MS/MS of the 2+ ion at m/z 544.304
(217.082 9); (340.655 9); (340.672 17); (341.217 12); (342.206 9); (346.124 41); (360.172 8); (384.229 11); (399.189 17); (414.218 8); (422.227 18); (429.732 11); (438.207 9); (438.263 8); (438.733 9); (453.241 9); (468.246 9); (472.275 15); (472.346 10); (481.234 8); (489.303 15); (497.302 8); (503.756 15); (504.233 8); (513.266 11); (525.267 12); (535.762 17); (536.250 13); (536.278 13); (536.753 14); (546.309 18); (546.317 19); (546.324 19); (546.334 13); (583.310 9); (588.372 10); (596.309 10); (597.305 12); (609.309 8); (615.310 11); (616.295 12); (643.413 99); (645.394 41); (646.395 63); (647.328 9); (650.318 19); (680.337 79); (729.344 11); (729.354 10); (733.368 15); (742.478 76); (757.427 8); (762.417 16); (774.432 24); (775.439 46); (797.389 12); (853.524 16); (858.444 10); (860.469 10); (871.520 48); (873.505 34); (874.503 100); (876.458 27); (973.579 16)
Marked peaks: y4 = 472.346 | y6 +GN = 643.413 | y7 +V = 742.478 | y8 +E = 871.520 | b2 +TD = 217.082 | b3 +E = 346.124 | y8-H2O = 853.524
Candidates, best first:
1. TDEVGNVLIK (highly likely, 90%)
Mods: none; Calculated monoisotopic mass: 1086.5921 Da; Matched intensity: 23%; Backbone bonds with an ion: 4 of 9; Neutral mass: 1086.593 Da
Another precursor seems to contribute: IVVEGVQTLK (2+), giving y4 = 489.303 | y5 = 588.372 | y6 = 645.394 | y7 = 774.432 | y8 = 873.505

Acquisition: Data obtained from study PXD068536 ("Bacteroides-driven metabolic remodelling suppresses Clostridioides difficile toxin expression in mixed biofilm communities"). The sample comes from Phocaeicola dorei CL02T00C15. The sample: strain: CL02T00C15; medium: SAB+ broth. Digestion protease: trypsin. Instrument = timsTOF Pro.